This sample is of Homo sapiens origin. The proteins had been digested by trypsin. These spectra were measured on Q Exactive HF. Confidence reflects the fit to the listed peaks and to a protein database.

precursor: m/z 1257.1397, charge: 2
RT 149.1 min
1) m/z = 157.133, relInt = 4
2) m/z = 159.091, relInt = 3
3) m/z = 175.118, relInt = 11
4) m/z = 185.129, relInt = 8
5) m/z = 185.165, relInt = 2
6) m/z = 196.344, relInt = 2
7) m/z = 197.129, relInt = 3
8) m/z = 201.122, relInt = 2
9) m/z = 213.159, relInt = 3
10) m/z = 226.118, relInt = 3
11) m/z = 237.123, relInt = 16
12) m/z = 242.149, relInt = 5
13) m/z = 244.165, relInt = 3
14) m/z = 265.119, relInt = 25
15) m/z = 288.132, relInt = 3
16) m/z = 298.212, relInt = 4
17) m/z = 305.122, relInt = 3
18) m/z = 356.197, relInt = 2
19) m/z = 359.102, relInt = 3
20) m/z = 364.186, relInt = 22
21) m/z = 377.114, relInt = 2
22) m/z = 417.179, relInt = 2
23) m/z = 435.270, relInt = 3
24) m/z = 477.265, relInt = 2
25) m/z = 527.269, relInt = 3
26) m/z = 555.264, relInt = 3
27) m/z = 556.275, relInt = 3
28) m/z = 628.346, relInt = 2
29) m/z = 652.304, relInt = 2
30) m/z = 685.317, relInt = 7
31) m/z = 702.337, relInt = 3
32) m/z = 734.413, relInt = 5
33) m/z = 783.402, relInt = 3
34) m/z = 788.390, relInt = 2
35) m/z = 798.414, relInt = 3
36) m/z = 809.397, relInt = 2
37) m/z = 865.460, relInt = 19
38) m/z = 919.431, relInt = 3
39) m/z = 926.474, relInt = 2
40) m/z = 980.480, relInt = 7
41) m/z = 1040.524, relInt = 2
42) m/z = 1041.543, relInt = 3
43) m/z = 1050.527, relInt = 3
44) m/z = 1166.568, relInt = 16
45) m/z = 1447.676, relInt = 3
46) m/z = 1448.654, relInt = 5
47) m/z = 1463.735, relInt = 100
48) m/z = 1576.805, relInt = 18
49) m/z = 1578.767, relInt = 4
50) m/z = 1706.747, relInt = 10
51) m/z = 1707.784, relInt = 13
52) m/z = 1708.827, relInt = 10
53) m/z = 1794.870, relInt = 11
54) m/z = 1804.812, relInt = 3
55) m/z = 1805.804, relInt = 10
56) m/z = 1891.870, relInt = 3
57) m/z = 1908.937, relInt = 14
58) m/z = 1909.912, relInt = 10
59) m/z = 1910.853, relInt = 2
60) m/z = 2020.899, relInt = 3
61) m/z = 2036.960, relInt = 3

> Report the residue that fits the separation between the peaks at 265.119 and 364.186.
Spacing 99.067 -> valine (V), residue mass 99.068.

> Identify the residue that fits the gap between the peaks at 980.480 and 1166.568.
They sit 186.088 apart, and that matches tryptophan (W) (residue mass 186.079).

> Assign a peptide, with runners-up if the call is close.
* TYVLQNSMLPSIWDMGLELFR, 0.99

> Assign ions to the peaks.
159.091: W immonium
175.118: y1
185.165: int VL-CO
201.122: int SI
213.159: int VL
237.123: a2
242.149: int LQ
265.119: b2
364.186: b3
417.179: int DMGL
435.270: y3
477.265: b4
702.337: b6-NH3
734.413: y6
788.390: b7-H2O
865.460: y7
919.431: b8-H2O
980.480: y8
1050.527: b9
1166.568: y9
1463.735: y12
1576.805: y13
1794.870: y15
1908.937: y16
2036.960: y17

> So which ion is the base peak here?
The ion observed at m/z 1463.735 is y12. It represents the last 12 residues (PSIWDMGLELFR), charge 1+.

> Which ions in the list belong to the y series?
y1, y3, y6, y7, y8, y9, y12, y13, y15, y16 and y17.